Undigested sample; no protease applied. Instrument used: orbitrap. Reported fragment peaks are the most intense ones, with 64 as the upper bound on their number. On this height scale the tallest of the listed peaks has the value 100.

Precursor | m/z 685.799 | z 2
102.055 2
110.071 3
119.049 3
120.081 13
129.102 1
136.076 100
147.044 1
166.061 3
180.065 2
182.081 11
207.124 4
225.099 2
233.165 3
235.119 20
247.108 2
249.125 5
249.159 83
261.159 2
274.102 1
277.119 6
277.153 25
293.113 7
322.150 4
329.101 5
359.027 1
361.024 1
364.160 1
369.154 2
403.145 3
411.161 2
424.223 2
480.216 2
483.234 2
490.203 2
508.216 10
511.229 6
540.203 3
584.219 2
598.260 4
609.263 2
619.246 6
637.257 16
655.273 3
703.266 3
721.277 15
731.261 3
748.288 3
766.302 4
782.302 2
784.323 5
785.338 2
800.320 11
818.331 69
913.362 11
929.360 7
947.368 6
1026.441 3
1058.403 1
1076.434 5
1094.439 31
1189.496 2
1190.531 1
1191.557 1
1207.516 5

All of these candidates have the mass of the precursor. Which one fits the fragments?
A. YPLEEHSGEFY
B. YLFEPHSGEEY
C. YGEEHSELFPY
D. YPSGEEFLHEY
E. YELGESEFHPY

B, sequence YLFEPHSGEEY.

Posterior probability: 99%
Ions assigned:
  102.055 Imm-E
  110.071 Imm-H
  120.081 Imm-F
  136.076 Imm-Y
  182.081 y1
  207.124 PH-CO internal
  225.099 HS internal
  233.165 LF-CO internal
  235.119 PH internal
  249.125 FE-CO internal
  249.159 a2
  261.159 LF internal
  274.102 SGE internal
  277.119 FE internal
  277.153 b2
  293.113 y2-H2O
  322.150 PHS internal
  364.160 EPH internal
  403.145 SGEE internal
  411.161 HSGE internal
  424.223 b3
  508.216 PHSGE internal
  511.229 FEPH internal
  584.219 y5
  637.257 PHSGEE internal
  703.266 y6-H2O
  721.277 y6
  800.320 y7-H2O
  818.331 y7
  929.360 y8-H2O
  947.368 y8
  1076.434 y9-H2O
  1094.439 y9
  1207.516 y10